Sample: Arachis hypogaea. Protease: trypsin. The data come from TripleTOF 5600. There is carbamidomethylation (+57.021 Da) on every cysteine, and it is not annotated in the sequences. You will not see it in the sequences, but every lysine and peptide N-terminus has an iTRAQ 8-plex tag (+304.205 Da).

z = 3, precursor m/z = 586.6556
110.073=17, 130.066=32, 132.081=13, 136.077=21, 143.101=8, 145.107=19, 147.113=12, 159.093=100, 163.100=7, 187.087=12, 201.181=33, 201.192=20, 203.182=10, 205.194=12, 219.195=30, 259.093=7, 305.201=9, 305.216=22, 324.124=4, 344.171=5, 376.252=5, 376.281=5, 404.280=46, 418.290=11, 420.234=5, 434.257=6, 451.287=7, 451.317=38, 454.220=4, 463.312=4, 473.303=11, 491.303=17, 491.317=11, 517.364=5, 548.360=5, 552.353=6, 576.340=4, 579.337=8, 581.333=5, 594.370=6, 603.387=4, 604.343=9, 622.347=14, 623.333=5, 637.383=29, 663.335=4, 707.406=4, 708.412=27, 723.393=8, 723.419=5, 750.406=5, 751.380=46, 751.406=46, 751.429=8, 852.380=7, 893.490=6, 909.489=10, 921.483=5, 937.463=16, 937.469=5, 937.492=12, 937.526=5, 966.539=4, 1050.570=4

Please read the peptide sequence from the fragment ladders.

The precursor has m/z 586.6556 and charge 3+, which gives a neutral mass of 1756.945 Da.

With water plus a proton (19.018) as the starting point, the y ladder from the C-terminus reads:
y1 451.317: +432.299 = K(+304.21)
y? 637.383: +186.066 = maybe W, or A + D, or E + G; order not shown
y? 708.412: +71.029 = A
How far from the last y ion to MH+? 1049.54 = unidentified residues

Stepping through the b ions from the N-terminus, beginning from a proton (1.007):
b1 404.280: +403.273 = V with the terminal +304.21
b2 491.317: +87.037 = S
b3 622.347: +131.030 = M
b4 751.406: +129.059 = E
b5 937.469: +186.063 = W
b6 1050.570: +113.101 = L/I

Result: VSMEWLA<gap 186.066>K, incomplete where a mass is shown. Mass does not tell L from I, so L stands for either.

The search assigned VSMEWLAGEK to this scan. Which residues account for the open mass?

186.066: GE, 186.064 by calculation
The whole peptide comes to 1756.964 Da, against 1756.945 measured.

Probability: 99%
Peak annotations: 159.093 immonium W, 404.280 b1, 751.406 b4, 451.317 y1, 637.383 y3, 708.412 y4, 622.347 b3, 491.317 b2, 473.303 b2-H2O, 604.343 b3-H2O, 594.370 a3, 937.469 b5, 376.281 a1, 463.312 a2, 1050.570 b6